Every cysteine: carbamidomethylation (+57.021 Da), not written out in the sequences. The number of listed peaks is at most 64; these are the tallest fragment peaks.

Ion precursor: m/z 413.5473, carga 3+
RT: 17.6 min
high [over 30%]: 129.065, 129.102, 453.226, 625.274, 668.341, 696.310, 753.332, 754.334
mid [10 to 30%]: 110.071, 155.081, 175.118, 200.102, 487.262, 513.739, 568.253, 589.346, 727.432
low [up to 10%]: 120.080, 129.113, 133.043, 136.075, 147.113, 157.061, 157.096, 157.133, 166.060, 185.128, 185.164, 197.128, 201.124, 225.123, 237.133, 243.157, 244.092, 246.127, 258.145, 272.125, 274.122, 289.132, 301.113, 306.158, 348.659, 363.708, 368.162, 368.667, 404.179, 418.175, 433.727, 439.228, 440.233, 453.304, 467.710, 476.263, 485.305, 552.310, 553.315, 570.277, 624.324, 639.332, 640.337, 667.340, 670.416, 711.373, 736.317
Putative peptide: VLCLEHPGSAR 0.75 or anything else 0.25
Precursor neutral mass: 1237.620 Da
Peak identities:
110.071 imm. H
129.113 imm. R
133.043 imm. C(cam)
175.118 y1
185.164 a2
368.667 y7-NH3^2
433.727 y8^2
487.262 y5
513.739 y9^2
570.277 y10^2
624.324 y6

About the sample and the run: The sample comes from Homo sapiens. Sample details: material: colon biopsy tissue; clinical group: severe ulcerative colitis; treatment: none (no infliximab history). Enzyme used for proteolysis: trypsin. Mass spectrometer Orbitrap Exploris 480, fragmentation HCD.